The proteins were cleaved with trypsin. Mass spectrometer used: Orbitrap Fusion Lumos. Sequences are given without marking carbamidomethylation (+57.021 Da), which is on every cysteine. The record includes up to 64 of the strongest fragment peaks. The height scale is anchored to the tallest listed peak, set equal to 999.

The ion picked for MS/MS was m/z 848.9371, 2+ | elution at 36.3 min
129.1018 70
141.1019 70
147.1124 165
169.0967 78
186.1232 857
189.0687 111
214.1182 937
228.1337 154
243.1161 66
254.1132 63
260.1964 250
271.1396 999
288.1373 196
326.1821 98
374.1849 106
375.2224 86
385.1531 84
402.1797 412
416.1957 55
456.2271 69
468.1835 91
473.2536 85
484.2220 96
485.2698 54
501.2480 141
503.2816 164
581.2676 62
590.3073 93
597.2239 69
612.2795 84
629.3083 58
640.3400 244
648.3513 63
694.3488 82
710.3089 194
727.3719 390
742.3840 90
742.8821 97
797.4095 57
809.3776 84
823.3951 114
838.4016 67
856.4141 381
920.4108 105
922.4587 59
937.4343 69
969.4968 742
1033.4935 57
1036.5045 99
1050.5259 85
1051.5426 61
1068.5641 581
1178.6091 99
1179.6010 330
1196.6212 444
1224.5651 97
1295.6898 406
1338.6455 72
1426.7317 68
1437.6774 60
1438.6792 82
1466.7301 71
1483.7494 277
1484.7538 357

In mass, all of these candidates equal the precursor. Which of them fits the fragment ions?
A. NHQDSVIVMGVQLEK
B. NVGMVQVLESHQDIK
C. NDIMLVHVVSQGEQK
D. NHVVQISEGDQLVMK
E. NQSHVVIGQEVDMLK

Choice B (NVGMVQVLESHQDIK).

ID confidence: confident, 99%
Peak assignments:
y1: 147.1124
y2: 260.1964
y3: 375.2224
y4: 503.2816
y5: 640.3400
y6: 727.3719
y7: 856.4141
y8: 969.4968
y9: 1068.5641
y10: 1196.6212
y11: 1295.6898
y11^2: 648.3513
y12: 1426.7317
y13: 1483.7494
y13^2: 742.3840
b2: 214.1182
b3: 271.1396
b4: 402.1797
b5: 501.2480
b6: 629.3083
b13: 1437.6774
y1-H2O: 129.1018
y4-H2O: 485.2698
y7-H2O: 838.4016
y9-NH3: 1051.5426
y10-H2O: 1178.6091
y10-NH3: 1179.6010
y10-NH3^2: 590.3073
y13-NH3: 1466.7301
b3-NH3: 254.1132
b4-NH3: 385.1531
b5-NH3: 484.2220
b6-NH3: 612.2795
a2: 186.1232
a4: 374.1849
a5: 473.2536
internal GM: 189.0687
internal VQ: 228.1337
internal VGM: 288.1373
internal GMVQ: 416.1957
internal SHQD: 468.1835
y13^2 iso1: 742.8821
b13 iso1: 1438.6792
y13 iso1: 1484.7538